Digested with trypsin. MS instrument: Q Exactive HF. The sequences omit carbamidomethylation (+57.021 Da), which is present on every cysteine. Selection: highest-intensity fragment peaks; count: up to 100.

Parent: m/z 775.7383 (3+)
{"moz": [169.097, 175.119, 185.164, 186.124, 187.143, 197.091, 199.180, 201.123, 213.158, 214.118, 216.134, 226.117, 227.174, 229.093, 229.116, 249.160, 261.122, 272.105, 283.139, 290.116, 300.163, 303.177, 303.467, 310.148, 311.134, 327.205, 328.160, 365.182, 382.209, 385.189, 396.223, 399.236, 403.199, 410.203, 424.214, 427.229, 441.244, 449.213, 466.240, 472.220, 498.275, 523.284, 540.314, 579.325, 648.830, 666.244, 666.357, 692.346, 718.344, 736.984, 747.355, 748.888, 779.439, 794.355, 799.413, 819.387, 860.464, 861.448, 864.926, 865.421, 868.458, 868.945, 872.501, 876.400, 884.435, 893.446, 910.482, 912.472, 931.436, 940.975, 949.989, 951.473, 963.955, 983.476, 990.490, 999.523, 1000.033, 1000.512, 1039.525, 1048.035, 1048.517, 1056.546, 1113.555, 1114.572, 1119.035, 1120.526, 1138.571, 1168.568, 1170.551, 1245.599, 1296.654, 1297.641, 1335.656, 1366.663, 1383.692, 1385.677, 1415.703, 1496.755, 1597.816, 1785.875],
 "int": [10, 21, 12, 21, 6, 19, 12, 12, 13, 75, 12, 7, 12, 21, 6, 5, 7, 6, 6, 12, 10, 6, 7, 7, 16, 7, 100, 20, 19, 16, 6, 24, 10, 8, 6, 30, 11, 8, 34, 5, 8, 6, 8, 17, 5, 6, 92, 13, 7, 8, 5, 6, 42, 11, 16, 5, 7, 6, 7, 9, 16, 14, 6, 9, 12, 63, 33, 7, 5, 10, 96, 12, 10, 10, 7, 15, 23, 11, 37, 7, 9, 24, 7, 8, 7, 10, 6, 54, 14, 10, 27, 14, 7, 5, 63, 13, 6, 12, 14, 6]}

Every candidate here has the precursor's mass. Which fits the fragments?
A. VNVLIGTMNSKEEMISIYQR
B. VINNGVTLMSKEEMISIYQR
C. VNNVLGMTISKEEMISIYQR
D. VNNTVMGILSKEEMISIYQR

C, sequence VNNVLGMTISKEEMISIYQR. b and y ions matched to peaks: 18 for A, 20 for B, 29 for C and 21 for D.

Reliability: 99%
Interpreted peaks: 175.12 -> y1 | 185.16 -> int VL-CO | 186.12 -> a2 | 197.09 -> b2-NH3 | 201.12 -> int IS | 213.16 -> int VL | 214.12 -> b2 | 216.13 -> int SK | 229.09 -> int NN | 272.11 -> int GMT-H2O | 290.12 -> int GMT | 300.16 -> a3 | 303.18 -> y2 | 310.15 -> b3-H2O | 311.13 -> b3-NH3 | 327.21 -> int NVL | 328.16 -> b3 | 399.24 -> a4 | 403.20 -> int LGMT | 410.20 -> b4-NH3 | 427.23 -> b4 | 441.24 -> int NNVL | 449.21 -> y3-NH3 | 466.24 -> y3 | 523.28 -> b5-NH3 | 540.31 -> b5 | 579.33 -> y4 | 648.83 -> y10^2+ | 666.36 -> y5 | 692.35 -> y11^2+ | 748.89 -> y12^2+ | 779.44 -> y6 | 799.41 -> y13^2+ | 864.93 -> y14^2+ | 865.42 -> b16-NH3^2+ | 884.44 -> y15-H2O^2+ | 893.45 -> y15^2+ | 910.48 -> y7 | 940.98 -> y16-H2O^2+ | 949.99 -> y16^2+ | 999.52 -> y17^2+ | 1000.03 -> y17^2+ isotope | 1039.53 -> y8 | 1048.04 -> y18-NH3^2+ | 1056.55 -> y18^2+ | 1113.56 -> y19^2+ | 1168.57 -> y9 | 1296.65 -> y10 | 1366.66 -> y11-NH3 | 1383.69 -> y11 | 1415.70 -> b13 | 1496.76 -> y12 | 1597.82 -> y13 | 1785.88 -> y15